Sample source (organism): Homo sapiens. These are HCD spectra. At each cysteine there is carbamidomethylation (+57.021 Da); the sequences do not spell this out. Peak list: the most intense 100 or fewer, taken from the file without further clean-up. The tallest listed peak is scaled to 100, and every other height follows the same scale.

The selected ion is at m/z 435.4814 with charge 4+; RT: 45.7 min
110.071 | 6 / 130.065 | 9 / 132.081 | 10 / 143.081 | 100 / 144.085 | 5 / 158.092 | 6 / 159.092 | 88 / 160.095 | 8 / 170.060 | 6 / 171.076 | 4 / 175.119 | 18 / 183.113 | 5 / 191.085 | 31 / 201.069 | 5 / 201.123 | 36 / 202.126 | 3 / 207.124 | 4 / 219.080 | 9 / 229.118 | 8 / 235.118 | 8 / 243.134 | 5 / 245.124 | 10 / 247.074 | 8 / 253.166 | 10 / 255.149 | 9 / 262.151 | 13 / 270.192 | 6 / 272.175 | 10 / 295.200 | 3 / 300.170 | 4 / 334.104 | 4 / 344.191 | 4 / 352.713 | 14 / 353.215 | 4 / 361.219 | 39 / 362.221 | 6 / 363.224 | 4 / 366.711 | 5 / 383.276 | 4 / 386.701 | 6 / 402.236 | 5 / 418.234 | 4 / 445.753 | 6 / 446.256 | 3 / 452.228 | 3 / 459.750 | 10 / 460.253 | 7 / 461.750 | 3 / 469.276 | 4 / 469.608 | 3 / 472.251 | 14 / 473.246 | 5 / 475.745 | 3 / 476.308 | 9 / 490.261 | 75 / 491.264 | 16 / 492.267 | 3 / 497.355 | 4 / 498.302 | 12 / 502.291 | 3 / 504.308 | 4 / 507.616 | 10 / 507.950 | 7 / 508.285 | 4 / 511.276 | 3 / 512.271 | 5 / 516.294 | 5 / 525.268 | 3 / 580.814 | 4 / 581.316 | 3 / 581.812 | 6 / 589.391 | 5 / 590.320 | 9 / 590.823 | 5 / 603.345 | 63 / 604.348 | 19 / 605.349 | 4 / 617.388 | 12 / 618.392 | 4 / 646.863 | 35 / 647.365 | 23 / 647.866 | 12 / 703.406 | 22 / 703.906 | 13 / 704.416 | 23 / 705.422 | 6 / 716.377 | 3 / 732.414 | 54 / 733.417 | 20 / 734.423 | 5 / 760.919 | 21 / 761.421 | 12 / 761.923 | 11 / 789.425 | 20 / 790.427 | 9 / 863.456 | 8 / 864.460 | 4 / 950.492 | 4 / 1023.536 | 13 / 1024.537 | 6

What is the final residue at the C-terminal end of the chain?
Arginine, symbol R.

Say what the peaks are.
Imm-H (110.071), y1-NH3 (158.092), Imm-W (159.092), Imm-W iso1 (160.095), y1 (175.119), a2 (191.085), b2-H2O (201.069), int DL-CO (201.123), int DL-CO iso1 (202.126), int PH-CO (207.124), b2 (219.080), int DL (229.118), int PH (235.118), int LE (243.134), y2-NH3 (245.124), int MD (247.074), y2 (262.151), int LR (270.192), int WL-CO (272.175), int WL (300.170), b3 (334.104), y3-NH3 (344.191), y3 (361.219), y3 iso1 (362.221), int LLR (383.276), y6-NH3(2+) (386.701), y11(3+) (469.276), y11(3+) iso1 (469.608), y4-H2O (472.251), b8(2+) (475.745), y4 (490.261), y4 iso1 (491.264), y4 iso2 (492.267), int DLLR (498.302), y12(3+) (507.616), y12(3+) iso1 (507.950), y12(3+) iso2 (508.285), y8(2+) (512.271), y9-NH3(2+) (581.812), y9(2+) (590.320), y9(2+) iso1 (590.823), y5 (603.345), y5 iso1 (604.348), y5 iso2 (605.349), y10(2+) (646.863), y10(2+) iso1 (647.365), y10(2+) iso2 (647.866), y11(2+) (703.406), y11(2+) iso1 (703.906), b6 (716.377), y12(2+) (760.919), y12(2+) iso1 (761.421), y12(2+) iso2 (761.923), y6 (789.425), y6 iso1 (790.427), b8 (950.492), y8 (1023.536), y8 iso1 (1024.537)

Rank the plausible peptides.
SMDLLRPHWLEVSR [confident]

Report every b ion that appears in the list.
b2, b3, b6 and b8.

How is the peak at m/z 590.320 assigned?
The signal at m/z 590.320 is annotated y9(2+): the last 9 residues (RPHWLEVSR), charge 2+.

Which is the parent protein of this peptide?
Lck-interacting transmembrane adapter 1 (LIME1, Q9H400), residues 95 to 108.

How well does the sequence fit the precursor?
That is an error of -1.1 ppm, since the calculated m/z is 435.4819.